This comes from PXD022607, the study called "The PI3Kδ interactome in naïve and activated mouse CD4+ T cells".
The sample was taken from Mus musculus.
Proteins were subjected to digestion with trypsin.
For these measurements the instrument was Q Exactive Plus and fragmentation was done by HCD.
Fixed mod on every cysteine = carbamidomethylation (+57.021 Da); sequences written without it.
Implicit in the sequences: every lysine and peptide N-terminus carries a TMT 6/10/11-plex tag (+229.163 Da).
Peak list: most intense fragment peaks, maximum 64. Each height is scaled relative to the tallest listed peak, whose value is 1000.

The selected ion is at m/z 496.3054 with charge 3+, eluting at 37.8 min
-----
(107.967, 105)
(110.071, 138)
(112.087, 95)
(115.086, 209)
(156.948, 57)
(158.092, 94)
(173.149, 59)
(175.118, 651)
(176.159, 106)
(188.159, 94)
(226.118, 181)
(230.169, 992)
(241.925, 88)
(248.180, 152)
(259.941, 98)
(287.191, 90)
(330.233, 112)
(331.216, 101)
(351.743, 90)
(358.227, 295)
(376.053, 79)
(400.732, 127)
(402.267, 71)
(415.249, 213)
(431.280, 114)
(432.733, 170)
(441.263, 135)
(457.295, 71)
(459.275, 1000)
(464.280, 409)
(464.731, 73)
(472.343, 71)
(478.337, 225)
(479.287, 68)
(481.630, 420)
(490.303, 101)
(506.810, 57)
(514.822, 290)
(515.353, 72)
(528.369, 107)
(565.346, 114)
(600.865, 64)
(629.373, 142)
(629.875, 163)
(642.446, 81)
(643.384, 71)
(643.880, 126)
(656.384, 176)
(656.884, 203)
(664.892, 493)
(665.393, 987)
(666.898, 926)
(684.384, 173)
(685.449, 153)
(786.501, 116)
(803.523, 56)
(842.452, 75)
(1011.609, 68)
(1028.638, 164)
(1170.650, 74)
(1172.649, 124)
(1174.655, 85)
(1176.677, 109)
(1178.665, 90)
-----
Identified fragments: 112.087 is immonium R-NH3, 158.092 is y(1)-NH3, 175.118 is y(1), 230.169 is whole tag, 287.191 is b(1), 330.233 is a(2), 351.743 is y(4) 2+, 358.227 is b(2), 402.267 is y(5) 2+, 431.280 is a(3), 441.263 is b(3)-H2O, 457.295 is y(6)-H2O 2+, 459.275 is b(3), 490.303 is p-H2O 3+, 514.822 is y(7) 2+, 515.353 is y(2)-NH3, 528.369 is internal GLK, 565.346 is y(8) 2+, 600.865 is y(9) 2+, 684.384 is b(5), 685.449 is y(4)-NH3, 786.501 is y(5)-NH3, 803.523 is y(5), 842.452 is b(7), 1011.609 is y(7)-NH3, 1028.638 is y(7)
Rank 1: GATPQTGLKR (0.99)
Calculated monoisotopic mass: 1485.9033 Da
Cleavages seen: 7 of 9
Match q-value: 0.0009
From protein: Probable U3 small nucleolar RNA-associated protein 11 (Utp11, Q9CZJ1)
Location: 181-190
Precursor neutral mass: 1485.894 Da